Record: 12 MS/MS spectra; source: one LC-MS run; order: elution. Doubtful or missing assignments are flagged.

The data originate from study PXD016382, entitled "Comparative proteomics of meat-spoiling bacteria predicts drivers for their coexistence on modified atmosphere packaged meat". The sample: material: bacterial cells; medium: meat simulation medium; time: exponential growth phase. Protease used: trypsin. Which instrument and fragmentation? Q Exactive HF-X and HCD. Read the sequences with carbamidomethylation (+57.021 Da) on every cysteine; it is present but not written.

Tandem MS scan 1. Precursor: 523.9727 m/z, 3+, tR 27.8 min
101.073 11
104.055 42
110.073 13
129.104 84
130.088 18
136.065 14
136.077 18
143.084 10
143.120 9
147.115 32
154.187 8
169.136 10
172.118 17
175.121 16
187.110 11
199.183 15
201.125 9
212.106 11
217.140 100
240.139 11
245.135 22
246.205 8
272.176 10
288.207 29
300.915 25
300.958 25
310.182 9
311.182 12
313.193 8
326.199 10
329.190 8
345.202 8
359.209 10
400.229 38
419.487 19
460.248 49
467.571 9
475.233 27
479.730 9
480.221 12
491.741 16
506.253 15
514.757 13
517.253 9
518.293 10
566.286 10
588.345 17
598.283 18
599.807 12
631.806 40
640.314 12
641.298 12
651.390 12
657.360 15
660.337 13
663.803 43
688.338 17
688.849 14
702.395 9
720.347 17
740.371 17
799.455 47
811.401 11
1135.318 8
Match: KEAIQSIPNKTPSR as its M+1 isotope, probability 0.99
Modifications: none
Elemental formula: C67H117N21O22
Theoretical neutral mass: 1567.8682 Da
Protein: Cytosine-specific methyltransferase (MX635_10185, A0AAW8RAS8)
Residues: 283-296
Order not fixed by the main ion series: K1-A3, I4-S6, P12-S13
Ion assignments: 101.07 Q immonium, 175.12 y1, 240.14 b2-H2O, 329.19 b3, 359.21 y3, 400.23 y7++, 460.25 y4, 588.35 y5, 657.36 b6, 702.40 y6, 799.46 y7

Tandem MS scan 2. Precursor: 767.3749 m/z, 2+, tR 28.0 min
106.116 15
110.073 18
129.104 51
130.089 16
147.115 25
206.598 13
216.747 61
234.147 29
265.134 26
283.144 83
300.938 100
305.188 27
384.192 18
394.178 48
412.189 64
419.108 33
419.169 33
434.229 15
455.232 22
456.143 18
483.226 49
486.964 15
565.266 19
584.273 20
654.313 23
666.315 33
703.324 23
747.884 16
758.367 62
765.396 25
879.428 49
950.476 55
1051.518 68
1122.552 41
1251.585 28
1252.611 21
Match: D[Dehydrated]GKEATANVTMEASK, probability 0.85
Modifications: dehydration on D1
Elemental formula: C62H104N18O25S
Theoretical neutral mass: 1532.7141 Da
Order not fixed by the main ion series: D1-K3
Ion assignments: 129.10 y1-H2O, 130.09 y1-NH3, 147.12 y1, 234.15 y2, 265.13 b3-H2O, 283.14 b3, 305.19 y3, 384.19 a4, 394.18 b4-H2O, 412.19 b4, 434.23 y4, 455.23 a5, 483.23 b5, 565.27 y5, 584.27 b6, 666.32 y6, 758.37 p-H2O++, 765.40 y7, 879.43 y8, 950.48 y9, 1051.52 y10, 1122.55 y11, 1251.59 y12

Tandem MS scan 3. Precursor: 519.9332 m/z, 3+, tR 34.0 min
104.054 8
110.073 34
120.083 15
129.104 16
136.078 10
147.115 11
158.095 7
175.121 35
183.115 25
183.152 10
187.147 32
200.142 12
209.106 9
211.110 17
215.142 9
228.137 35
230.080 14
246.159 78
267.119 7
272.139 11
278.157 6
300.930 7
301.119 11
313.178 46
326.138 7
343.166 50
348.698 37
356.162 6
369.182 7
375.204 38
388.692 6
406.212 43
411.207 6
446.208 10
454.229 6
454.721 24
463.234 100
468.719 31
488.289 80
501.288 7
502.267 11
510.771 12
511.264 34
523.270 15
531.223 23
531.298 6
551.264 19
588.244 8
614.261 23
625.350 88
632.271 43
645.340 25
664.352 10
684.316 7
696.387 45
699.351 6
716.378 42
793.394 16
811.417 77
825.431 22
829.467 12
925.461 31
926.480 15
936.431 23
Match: RN[Deamidated]GSDTPLANENIR, probability 0.90
Modifications: deamidation on N2
Elemental formula: C62H104N22O25
Theoretical neutral mass: 1556.7543 Da
Order not fixed by the main ion series: R1-N2, G3-D5, E11-I13
Ion assignments: 158.10 y1-NH3, 175.12 y1, 272.14 b2, 356.16 b7-H2O++, 531.22 b5, 531.30 y4, 614.26 b6-H2O, 632.27 b6, 645.34 y5, 699.35 y6-NH3, 716.38 y6, 829.47 y7

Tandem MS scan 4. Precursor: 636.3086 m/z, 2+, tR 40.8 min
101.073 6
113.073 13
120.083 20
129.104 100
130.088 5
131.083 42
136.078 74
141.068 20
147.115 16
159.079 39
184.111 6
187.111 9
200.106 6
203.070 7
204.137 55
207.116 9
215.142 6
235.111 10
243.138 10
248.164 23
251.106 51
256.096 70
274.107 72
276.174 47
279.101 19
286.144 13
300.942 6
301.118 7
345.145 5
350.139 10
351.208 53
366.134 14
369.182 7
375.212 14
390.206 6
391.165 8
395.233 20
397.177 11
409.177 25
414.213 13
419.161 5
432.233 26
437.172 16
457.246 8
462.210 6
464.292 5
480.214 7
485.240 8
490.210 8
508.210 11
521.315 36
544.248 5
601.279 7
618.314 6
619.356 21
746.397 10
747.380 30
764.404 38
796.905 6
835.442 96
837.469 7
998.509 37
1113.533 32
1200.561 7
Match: ASDYAQN[Deamidated]GIFKG, probability 0.99
Modifications: deamidation on N7
Elemental formula: C56H82N14O20
Theoretical neutral mass: 1270.5830 Da
Protein: Tautomerase (CKN69_08835, A0A4R9CJ71)
Residues: 48-59
Order not fixed by the main ion series: Q6-N7, K11-G12
Ion assignments: 101.07 Q immonium, 120.08 F immonium, 131.08 a2, 136.08 Y immonium, 141.07 b2-H2O, 159.08 b2, 187.11 y2-NH3, 200.11 internal AQ, 203.07 internal SD, 204.14 y2, 207.12 internal YA-CO, 235.11 internal YA, 251.11 internal DY-CO, 256.10 b3-H2O, 274.11 b3, 276.17 internal FK, 279.10 internal DY, 286.14 internal N[Deamidated]GI, 301.12 internal QN[Deamidated]G, 350.14 internal DYA, 351.21 y3, 366.13 internal SDY, 409.18 a4, 419.16 b4-H2O, 437.17 b4, 464.29 y4, 480.21 a5, 508.21 b5, 521.32 y5, 747.38 y7-NH3, 764.40 y7, 835.44 y8, 998.51 y9, 1113.53 y10, 1200.56 y11

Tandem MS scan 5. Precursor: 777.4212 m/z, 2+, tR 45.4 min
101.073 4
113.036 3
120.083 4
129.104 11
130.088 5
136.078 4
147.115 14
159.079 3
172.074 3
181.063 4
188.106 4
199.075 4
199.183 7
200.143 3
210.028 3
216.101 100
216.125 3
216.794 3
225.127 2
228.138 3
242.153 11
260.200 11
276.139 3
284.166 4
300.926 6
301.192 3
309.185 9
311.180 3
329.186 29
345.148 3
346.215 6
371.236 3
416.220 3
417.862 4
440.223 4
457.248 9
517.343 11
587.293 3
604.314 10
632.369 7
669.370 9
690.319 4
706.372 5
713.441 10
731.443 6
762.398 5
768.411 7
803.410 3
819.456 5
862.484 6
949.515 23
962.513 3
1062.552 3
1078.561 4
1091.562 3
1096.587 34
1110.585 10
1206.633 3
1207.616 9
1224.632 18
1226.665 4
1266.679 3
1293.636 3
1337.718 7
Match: TNIQFSMVDKELK as its M+1 isotope, probability 0.99
Modifications: none
Elemental formula: C68H113N17O22S
Theoretical neutral mass: 1551.7967 Da
Protein: Tyrosine-protein kinase CpsD (CKN69_01920, A0A2R7ZYZ3)
Residues: 37-49
Order not fixed by the main ion series: T1-N2, K10-E11
Ion assignments: 101.07 Q immonium, 120.08 F immonium, 129.10 y1-H2O, 130.09 y1-NH3, 147.12 y1, 188.11 a2, 199.08 b2-NH3, 200.14 internal NI-CO, 216.10 b2, 228.14 internal NI, 242.15 internal IQ, 260.20 y2, 276.14 internal QF, 301.19 a3, 311.18 b3-H2O, 329.19 b3, 371.24 y3-H2O, 440.22 b4-NH3, 457.25 b4, 517.34 y4, 587.29 b5-NH3, 604.31 b5, 632.37 y5, 669.37 y11++, 731.44 y6, 768.41 p-NH3++, 862.48 y7, 949.52 y8, 1096.59 y9, 1206.63 y10-H2O, 1207.62 y10-NH3, 1224.63 y10, 1293.64 b11, 1337.72 y11

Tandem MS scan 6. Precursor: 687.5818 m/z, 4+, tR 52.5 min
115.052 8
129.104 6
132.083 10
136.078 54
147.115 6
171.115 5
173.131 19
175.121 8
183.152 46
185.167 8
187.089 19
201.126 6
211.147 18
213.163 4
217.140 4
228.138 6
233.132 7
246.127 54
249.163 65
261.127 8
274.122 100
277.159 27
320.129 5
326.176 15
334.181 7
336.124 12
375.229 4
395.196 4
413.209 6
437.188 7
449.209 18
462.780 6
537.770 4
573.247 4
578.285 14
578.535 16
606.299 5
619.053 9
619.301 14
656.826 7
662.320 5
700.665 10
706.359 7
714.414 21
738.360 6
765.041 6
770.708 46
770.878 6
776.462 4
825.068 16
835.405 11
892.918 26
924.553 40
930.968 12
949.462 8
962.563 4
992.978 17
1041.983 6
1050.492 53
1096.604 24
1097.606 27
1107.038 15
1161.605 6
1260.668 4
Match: SWYPIDSIDEEVTHSTEEEAPRR as its M+1 isotope, probability 0.99
Modifications: none
Elemental formula: C118H176N32O44
Theoretical neutral mass: 2745.2518 Da
Protein: Probable DNA-directed RNA polymerase subunit delta (rpoE, A0AAW8RCF8)
Residues: 80-102
Order not fixed by the main ion series: S1-W2, S15-R22
Ion assignments: 136.08 Y immonium, 173.13 internal SI-CO, 175.12 y1, 183.15 internal PI-CO, 201.13 internal SI, 211.15 internal PI, 233.13 internal YP-CO, 246.13 a2, 261.13 internal YP, 274.12 b2, 326.18 internal PID, 413.21 internal PIDS, 437.19 b3, 537.77 y9++, 578.29 y20++++, 578.54 y20++++ isotope, 606.30 y10++, 619.05 y21++++, 619.30 y21++++ isotope, 656.83 y11++, 662.32 y17+++, 700.67 y18+++, 706.36 y12++, 738.36 y19+++, 770.71 y20+++, 770.88 y13++, 825.07 y21+++, 835.41 y14++, 892.92 y15++, 949.46 y16++, 992.98 y17++, 1041.98 y18-NH3++, 1050.49 y18++, 1107.04 y19++

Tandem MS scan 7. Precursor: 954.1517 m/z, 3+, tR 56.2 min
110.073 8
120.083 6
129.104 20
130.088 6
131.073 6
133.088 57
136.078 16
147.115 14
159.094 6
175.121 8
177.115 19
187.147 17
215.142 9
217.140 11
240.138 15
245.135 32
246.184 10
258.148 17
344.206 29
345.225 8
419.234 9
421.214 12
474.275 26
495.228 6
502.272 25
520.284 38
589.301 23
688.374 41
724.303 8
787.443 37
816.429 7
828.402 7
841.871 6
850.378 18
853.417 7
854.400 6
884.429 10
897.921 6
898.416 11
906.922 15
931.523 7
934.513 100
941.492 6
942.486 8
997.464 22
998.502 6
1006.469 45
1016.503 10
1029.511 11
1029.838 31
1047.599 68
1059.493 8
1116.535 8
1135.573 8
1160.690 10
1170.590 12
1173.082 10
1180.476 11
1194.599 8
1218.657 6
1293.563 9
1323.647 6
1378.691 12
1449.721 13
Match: EKYVPDGGPAGGDGGNGGNIIFVVDEGLR as its M+1 isotope, probability 0.90
Modifications: none
Elemental formula: C124H191N35O43
Theoretical neutral mass: 2858.3835 Da
Protein: GTPase Obg (obgE, A0A2R7ZZN9)
Residues: 27-55
Order not fixed by the main ion series: E1-K2, P5-N19, G27-L28
Ion assignments: 120.08 F immonium, 136.08 Y immonium, 175.12 y1, 240.14 b2-H2O, 258.15 b2, 345.23 y3, 421.21 b3, 474.28 y4, 495.23 internal PDGGPA, 502.27 b4-H2O, 520.28 b4, 589.30 y5, 688.37 y6, 787.44 y7, 828.40 b8-H2O, 841.87 b19-NH3++, 850.38 b19++, 897.92 b20-H2O++, 898.42 b20-NH3++, 906.92 b20++, 934.51 y8, 1047.60 y9, 1160.69 y10, 1170.59 y25++

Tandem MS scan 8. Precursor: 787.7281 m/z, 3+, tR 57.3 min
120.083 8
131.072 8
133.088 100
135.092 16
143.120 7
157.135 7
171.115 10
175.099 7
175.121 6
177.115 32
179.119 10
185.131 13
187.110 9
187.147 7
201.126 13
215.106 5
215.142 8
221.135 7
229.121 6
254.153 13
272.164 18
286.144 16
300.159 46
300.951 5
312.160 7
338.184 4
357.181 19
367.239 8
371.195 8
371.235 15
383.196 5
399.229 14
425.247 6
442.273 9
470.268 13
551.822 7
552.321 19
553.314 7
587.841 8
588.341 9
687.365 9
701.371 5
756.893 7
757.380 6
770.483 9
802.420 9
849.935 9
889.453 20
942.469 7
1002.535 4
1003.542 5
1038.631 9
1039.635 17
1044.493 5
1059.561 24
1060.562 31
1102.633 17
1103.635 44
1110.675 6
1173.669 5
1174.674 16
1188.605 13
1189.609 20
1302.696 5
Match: EVTFGEWGLQAVDSHW[Oxidation]ITNR, probability 0.30
Ion assignments: 120.08 F immonium, 175.12 y1, 201.13 a2, 229.12 b2, 312.16 b3-H2O, 687.37 y5-H2O, 756.89 y13++, 849.94 y14++, 1044.49 y8

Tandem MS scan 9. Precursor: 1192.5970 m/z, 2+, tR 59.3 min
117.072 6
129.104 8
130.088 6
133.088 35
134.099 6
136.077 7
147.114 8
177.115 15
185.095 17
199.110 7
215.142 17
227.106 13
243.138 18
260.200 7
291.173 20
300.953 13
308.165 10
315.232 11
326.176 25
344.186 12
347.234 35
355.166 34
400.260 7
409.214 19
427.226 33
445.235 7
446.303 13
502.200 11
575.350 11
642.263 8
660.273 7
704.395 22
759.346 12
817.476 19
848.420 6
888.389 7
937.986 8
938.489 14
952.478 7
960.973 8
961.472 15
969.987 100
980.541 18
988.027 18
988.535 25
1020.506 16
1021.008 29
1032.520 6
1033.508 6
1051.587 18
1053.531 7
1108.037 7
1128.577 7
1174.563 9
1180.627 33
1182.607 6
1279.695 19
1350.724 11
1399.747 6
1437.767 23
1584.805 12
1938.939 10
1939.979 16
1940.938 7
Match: EITTPEQM[Oxidation]SAVEAYIEEVSLK as its M+1 isotope, probability 0.99
Modifications: oxidation on M8
Elemental formula: C103H167N23O39S
Theoretical neutral mass: 2382.1512 Da
Protein: Leucine--tRNA ligase (leuS, A0AAW8RHJ0)
Residues: 268-288
Order not fixed by the main ion series: E1-I2, P5-Q7
Ion assignments: 129.10 y1-H2O, 130.09 y1-NH3, 136.08 Y immonium, 147.11 y1, 199.11 internal TP, 215.14 a2, 227.11 internal PE, 243.14 b2, 260.20 y2, 326.18 b3-H2O, 344.19 b3, 347.23 y3, 355.17 internal PEQ, 427.23 b4-H2O, 445.24 b4, 446.30 y4, 502.20 internal PEQM[Oxidation], 575.35 y5, 660.27 internal PEQM[Oxidation]SA, 704.40 y6, 817.48 y7, 848.42 y15-NH3++, 937.99 y17-CH4SO++, 938.49 y17-CH4SO++ isotope, 960.97 y17-H2O++, 961.47 y17-NH3++, 969.99 y17++, 980.54 y8, 1020.51 y18++, 1021.01 y18++ isotope, 1051.59 y9, 1180.63 y10, 1279.70 y11, 1350.72 y12, 1437.77 y13, 1584.81 y14

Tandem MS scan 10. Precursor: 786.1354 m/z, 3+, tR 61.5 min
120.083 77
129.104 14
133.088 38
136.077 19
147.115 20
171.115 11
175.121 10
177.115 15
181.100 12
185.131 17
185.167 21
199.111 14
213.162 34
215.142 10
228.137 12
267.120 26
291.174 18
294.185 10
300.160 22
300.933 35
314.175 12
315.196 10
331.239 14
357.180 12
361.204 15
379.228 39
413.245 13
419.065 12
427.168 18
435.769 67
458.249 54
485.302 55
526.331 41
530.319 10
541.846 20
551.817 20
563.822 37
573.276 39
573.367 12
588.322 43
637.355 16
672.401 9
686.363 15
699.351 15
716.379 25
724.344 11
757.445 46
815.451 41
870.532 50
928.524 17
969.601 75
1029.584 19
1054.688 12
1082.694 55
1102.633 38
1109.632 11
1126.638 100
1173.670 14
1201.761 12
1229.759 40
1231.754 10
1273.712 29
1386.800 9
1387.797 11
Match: RYPIVQLVIFPTLVQGNQAAK as its M+1 isotope, probability 0.99
Modifications: none
Elemental formula: C110H179N29O28
Theoretical neutral mass: 2354.3474 Da
Protein: Exodeoxyribonuclease 7 large subunit (xseA, A0A2R8A1P5)
Residues: 160-180
Order not fixed by the main ion series: R1-I4, T12-L13, G16-A20
Ion assignments: 120.08 F immonium, 129.10 y1-H2O, 136.08 Y immonium, 147.12 y1, 171.12 internal PT-CO, 181.10 internal PT-H2O, 185.17 internal IV-CO, 199.11 internal PT, 213.16 internal IV, 215.14 internal TL, 228.14 internal VQ, 315.20 b5++, 379.23 b6++, 435.77 b7++, 485.30 b8++, 530.32 b4, 541.85 b9++, 563.82 y11++, 588.32 y6, 637.36 y12++, 699.35 y7-NH3, 716.38 y7, 757.45 b6, 815.45 y8, 870.53 b7, 969.60 b8, 1029.58 y10, 1054.69 a9, 1082.69 b9, 1126.64 y11, 1201.76 a10, 1229.76 b10, 1273.71 y12, 1386.80 y13, 1387.80 y13 isotope

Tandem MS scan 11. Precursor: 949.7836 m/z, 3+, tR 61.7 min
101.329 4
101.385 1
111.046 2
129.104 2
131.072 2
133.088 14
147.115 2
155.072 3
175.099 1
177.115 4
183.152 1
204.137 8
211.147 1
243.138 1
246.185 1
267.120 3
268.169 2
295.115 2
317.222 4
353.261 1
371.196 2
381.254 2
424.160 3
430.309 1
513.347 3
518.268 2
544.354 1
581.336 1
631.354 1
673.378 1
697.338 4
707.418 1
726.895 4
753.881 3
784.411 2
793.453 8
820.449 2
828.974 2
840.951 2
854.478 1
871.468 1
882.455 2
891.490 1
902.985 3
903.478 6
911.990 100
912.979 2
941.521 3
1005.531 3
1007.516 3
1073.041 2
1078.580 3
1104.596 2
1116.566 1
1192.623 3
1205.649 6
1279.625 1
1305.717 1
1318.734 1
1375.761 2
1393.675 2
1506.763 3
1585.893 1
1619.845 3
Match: MYEMFMGPLDASIAWNENGLEGSRK as its M+1 isotope, probability 0.60
Ion assignments: 129.10 y1-H2O, 147.12 y1, 267.12 a2, 295.12 b2, 424.16 b3, 1007.52 y19++, 1073.04 y20++

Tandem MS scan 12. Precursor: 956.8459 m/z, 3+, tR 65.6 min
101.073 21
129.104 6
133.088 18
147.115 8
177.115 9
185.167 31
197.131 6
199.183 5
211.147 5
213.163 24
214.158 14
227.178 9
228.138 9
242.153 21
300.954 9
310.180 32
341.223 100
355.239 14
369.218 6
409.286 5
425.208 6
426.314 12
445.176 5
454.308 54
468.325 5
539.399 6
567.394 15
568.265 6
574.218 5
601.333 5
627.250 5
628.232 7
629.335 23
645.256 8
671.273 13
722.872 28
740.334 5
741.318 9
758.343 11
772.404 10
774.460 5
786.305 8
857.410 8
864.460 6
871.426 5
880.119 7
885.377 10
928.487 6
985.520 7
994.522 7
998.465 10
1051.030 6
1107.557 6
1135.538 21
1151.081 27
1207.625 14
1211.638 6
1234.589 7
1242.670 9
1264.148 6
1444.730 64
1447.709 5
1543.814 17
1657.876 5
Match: LVQLISNNEEAIVPLVHLVDMDDYK as its M+1 isotope, probability 0.99
Modifications: none
Elemental formula: C128H207N31O41S
Theoretical neutral mass: 2866.4786 Da
Protein: Lactate dehydrogenase (CKN69_11230, A0A2R8A0V6)
Residues: 242-266
Order not fixed by the main ion series: L1-V2, N7-E10, P14-L15, M21-D22
Ion assignments: 101.07 Q immonium, 129.10 y1-H2O, 147.12 y1, 185.17 a2, 197.13 internal VP, 199.18 internal LI-CO, 211.15 internal PL, 213.16 b2, 214.16 internal QL-CO, 227.18 internal LI, 228.14 internal VQ, 242.15 internal QL, 310.18 y2, 341.22 b3, 355.24 internal QLI, 409.29 internal VPLV, 425.21 y3, 426.31 a4, 445.18 internal SNNE, 454.31 b4, 539.40 a5, 567.39 b5, 568.27 y9++, 671.27 y5, 722.87 y12++, 772.40 y13++, 786.31 y6, 864.46 y15++, 885.38 y7, 994.52 b9-NH3, 998.47 y8, 1107.56 y19++, 1135.54 y9, 1151.08 y20++, 1207.63 y21++, 1211.64 b11, 1234.59 y10, 1264.15 y22++, 1444.73 y12, 1543.81 y13